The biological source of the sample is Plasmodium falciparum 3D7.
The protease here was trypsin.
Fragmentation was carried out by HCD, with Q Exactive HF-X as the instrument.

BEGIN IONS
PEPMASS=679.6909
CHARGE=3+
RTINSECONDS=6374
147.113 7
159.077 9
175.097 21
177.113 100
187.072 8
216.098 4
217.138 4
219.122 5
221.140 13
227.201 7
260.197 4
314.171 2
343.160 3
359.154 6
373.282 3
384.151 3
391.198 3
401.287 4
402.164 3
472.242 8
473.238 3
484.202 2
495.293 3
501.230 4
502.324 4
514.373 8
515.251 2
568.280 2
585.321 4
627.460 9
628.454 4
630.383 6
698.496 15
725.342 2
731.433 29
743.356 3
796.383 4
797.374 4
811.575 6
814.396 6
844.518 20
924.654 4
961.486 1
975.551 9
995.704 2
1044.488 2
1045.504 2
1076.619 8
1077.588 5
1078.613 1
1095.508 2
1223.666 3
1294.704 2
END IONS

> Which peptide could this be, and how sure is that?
{"DATNVELAFTMITQELIK": "confident, 99%"}

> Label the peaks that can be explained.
{"y1": 147.11, "y2": 260.20, "y3": 373.28, "y4": 502.32, "y5": 630.38, "y6": 731.43, "y7": 844.52, "y8": 975.55, "y9": 1076.62, "y10": 1223.67, "y11": 1294.70, "b2": 187.07, "b4": 402.16, "b5": 501.23, "b7": 743.36, "b8": 814.40, "b4-H2O": 384.15, "b5-NH3": 484.20, "b7-H2O": 725.34, "b8-H2O": 796.38, "b8-NH3": 797.37, "b10-H2O": 1044.49, "a2": 159.08, "a5": 473.24, "int(ELA)": 314.17, "int(NVE)": 343.16, "int(TQE)": 359.15, "int(ITQE)": 472.24}

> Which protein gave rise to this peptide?
Ras-related protein Rab-1A (PF3D7_0513800, Q8I3W9), residues 158 to 175.

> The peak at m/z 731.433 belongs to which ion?
That's y6 at m/z 731.433, in other words the last 6 residues (TQELIK), charge 1+.